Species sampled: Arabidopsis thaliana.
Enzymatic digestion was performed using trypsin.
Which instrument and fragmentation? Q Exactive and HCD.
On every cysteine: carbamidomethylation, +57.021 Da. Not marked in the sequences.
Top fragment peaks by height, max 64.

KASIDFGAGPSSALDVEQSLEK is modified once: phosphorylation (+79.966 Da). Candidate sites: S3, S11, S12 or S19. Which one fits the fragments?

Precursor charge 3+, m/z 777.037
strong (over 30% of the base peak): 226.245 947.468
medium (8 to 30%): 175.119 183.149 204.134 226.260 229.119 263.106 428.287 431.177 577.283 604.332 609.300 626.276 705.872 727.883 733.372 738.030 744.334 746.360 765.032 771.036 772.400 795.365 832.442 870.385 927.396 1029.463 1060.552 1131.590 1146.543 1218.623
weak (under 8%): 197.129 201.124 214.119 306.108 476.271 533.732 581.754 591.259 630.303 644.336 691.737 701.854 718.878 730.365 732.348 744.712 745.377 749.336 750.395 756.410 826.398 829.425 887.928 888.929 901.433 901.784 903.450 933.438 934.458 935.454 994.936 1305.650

For y13 2+ at 701.854, b8 at 870.385 and b9 at 927.396, S3 gives a match and placement on S11 gives none. The assignment to S3 agrees with b8 at 870.385, b9 at 927.396 and y11 at 1218.623, while the assignment to S12 does not. Fits S3, not S19: b9 at 927.396, y8 at 947.468 and y9 at 1060.552. So it is S3: KAS[+79.9663]IDFGAGPSSALDVEQSLEK.

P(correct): 0.99
Annotation: 476.271 is y4, 604.332 is y5, 626.276 is b13-H2O 2+, 644.336 is b6-H3PO4, 701.854 is y13 2+, 730.365 is y14 2+, 733.372 is y6, 749.336 is b15 2+, 771.036 is p-H2O 3+, 772.400 is b8-H3PO4, 829.425 is b9-H3PO4, 832.442 is y7, 870.385 is b8, 927.396 is b9, 947.468 is y8, 1060.552 is y9, 1131.590 is y10, 1218.623 is y11, 1305.650 is y12